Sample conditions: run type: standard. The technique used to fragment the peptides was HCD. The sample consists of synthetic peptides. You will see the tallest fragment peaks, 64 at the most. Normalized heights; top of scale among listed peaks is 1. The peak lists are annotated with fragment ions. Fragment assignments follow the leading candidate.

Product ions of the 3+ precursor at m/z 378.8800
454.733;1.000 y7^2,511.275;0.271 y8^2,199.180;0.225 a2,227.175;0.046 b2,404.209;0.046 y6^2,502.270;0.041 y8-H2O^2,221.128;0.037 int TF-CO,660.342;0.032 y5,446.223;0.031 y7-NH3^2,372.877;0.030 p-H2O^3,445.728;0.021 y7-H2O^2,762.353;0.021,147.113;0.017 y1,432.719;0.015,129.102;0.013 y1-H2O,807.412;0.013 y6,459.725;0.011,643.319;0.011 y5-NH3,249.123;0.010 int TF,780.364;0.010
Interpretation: LITFNRNEK (confidence 99%)
Precursor mass error: -1.0 ppm
Intensity explained: 97%
Bond coverage: 5 of 8
Order taken from the database: N5-E8